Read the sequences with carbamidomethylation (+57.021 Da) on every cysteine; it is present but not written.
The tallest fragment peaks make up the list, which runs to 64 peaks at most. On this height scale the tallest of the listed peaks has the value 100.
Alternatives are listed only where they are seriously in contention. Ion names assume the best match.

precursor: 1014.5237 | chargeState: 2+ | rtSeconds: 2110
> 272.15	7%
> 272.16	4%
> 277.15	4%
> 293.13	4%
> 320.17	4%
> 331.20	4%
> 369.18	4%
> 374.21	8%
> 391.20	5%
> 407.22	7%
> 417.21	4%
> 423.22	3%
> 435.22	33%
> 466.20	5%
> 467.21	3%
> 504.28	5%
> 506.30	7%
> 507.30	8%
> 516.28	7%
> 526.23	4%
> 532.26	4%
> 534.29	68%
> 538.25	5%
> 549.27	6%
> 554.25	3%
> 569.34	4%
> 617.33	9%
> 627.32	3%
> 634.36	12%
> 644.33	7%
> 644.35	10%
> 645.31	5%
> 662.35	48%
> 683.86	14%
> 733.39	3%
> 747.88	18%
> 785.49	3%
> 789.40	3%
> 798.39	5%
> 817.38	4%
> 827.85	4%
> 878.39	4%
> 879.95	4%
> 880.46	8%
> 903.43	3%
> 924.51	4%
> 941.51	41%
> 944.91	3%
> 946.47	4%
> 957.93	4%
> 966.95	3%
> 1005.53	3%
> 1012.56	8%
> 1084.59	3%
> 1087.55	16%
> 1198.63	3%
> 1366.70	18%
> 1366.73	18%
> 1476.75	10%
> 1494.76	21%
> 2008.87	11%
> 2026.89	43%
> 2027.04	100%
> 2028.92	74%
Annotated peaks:
y3 +QAR 374.21
y6 +AQA 644.35
y9 +PSL 941.51
y10 +A 1012.56
y12 +DA 1198.63
y14 +PA 1366.70
y14++ 683.86
y15 +Q 1494.76
y15++ 747.88
b3 +SAL 272.16
b4 +Y 435.22
b5 +V 534.29
b6 +Q 662.35
b11 1087.55
y6-NH3 627.32
y9-NH3 924.51
y15-H2O 1476.75
b4-H2O 417.21
b5-H2O 516.28
a4 407.22
a5 506.30
a6 634.36
precursor-H2O++ 1005.53
internal LY 277.15
internal LYVQ 504.28
Best hit: SALYVQPADAAPSLAQAQAR
Confidence: high, 90%
Modified residues: none
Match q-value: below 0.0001
Species: Caulobacter vibrioides
Precursor neutral mass: 2027.033 Da
Stretches of unproven order: S1-L3, P7-A8, D9-A10, P12-L14, A15-A17, Q18-R20

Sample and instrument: Species: Caulobacter vibrioides NA1000. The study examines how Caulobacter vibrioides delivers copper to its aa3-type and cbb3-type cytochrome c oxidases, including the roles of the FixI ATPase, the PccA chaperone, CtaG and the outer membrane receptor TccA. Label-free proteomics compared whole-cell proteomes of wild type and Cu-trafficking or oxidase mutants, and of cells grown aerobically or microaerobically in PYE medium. Recorded for this sample: strain: NA1000; material: whole cells. Proteins were cut into peptides with trypsin. Tandem mass spectra were obtained on timsTOF Pro.